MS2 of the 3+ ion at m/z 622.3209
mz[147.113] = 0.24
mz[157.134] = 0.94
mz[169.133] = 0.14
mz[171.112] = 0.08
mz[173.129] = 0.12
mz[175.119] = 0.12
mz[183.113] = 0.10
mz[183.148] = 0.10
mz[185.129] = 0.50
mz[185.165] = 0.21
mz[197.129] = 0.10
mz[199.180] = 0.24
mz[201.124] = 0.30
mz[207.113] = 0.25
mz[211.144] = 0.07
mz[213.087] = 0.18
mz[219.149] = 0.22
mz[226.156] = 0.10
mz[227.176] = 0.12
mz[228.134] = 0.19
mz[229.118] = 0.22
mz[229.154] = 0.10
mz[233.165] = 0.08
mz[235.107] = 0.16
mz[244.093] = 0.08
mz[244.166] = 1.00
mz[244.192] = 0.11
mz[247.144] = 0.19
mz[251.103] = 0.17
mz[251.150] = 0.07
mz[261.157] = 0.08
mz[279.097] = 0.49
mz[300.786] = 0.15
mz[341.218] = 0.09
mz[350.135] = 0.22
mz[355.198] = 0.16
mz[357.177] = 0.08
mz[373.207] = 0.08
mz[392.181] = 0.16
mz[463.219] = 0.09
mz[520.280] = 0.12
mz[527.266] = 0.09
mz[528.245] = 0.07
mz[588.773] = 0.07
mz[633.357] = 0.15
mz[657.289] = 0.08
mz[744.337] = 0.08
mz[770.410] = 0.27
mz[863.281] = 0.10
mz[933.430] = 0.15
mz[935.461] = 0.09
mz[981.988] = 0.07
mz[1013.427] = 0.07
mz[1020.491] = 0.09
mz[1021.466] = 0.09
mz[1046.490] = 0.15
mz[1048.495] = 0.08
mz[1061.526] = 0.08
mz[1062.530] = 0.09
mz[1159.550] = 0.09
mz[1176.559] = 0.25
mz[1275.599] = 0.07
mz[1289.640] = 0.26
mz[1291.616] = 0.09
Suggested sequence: LAYDILDQYHIFEPK (secure, 99%)
Mods: none
Matched intensity: 45%
Cleavages seen: 11 of 14
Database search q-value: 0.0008
Precursor neutral mass: 1863.941 Da
What each peak is:
mz[147.113] = 0.24 y1
mz[157.134] = 0.94 a2
mz[169.133] = 0.14 unknown
mz[171.112] = 0.08 unknown
mz[173.129] = 0.12 unknown
mz[175.119] = 0.12 unknown
mz[183.113] = 0.10 unknown
mz[183.148] = 0.10 unknown
mz[185.129] = 0.50 b2
mz[185.165] = 0.21 unknown
mz[197.129] = 0.10 unknown
mz[199.180] = 0.24 unknown
mz[201.124] = 0.30 unknown
mz[207.113] = 0.25 unknown
mz[211.144] = 0.07 unknown
mz[213.087] = 0.18 unknown
mz[219.149] = 0.22 unknown
mz[226.156] = 0.10 y2-H2O
mz[227.176] = 0.12 unknown
mz[228.134] = 0.19 unknown
mz[229.118] = 0.22 unknown
mz[229.154] = 0.10 unknown
mz[233.165] = 0.08 unknown
mz[235.107] = 0.16 unknown
mz[244.093] = 0.08 unknown
mz[244.166] = 1.00 y2
mz[244.192] = 0.11 unknown
mz[247.144] = 0.19 unknown
mz[251.103] = 0.17 unknown
mz[251.150] = 0.07 unknown
mz[261.157] = 0.08 unknown
mz[279.097] = 0.49 unknown
mz[300.786] = 0.15 unknown
mz[341.218] = 0.09 unknown
mz[350.135] = 0.22 int. AYD
mz[355.198] = 0.16 y3-H2O
mz[357.177] = 0.08 int. LDQ
mz[373.207] = 0.08 y3
mz[392.181] = 0.16 int. YDI
mz[463.219] = 0.09 b4
mz[520.280] = 0.12 y4
mz[527.266] = 0.09 unknown
mz[528.245] = 0.07 unknown
mz[588.773] = 0.07 unknown
mz[633.357] = 0.15 y5
mz[657.289] = 0.08 unknown
mz[744.337] = 0.08 unknown
mz[770.410] = 0.27 y6
mz[863.281] = 0.10 unknown
mz[933.430] = 0.15 unknown
mz[935.461] = 0.09 unknown
mz[981.988] = 0.07 unknown
mz[1013.427] = 0.07 unknown
mz[1020.491] = 0.09 unknown
mz[1021.466] = 0.09 unknown
mz[1046.490] = 0.15 unknown
mz[1048.495] = 0.08 unknown
mz[1061.526] = 0.08 y8
mz[1062.530] = 0.09 y8 isotope
mz[1159.550] = 0.09 y9-NH3
mz[1176.559] = 0.25 y9
mz[1275.599] = 0.07 unknown
mz[1289.640] = 0.26 y10
mz[1291.616] = 0.09 unknown

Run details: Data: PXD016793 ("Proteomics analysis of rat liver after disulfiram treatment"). The analysed material came from Rattus norvegicus. Conditions of this sample: strain: Sprague-Dawley; material: liver; treatment: disulfiram; dose: 100 mg/kg body weight; medium: standard diet; time: 12 weeks. Enzymatic digestion was performed using trypsin. Instrument: Q Exactive; fragmentation: HCD.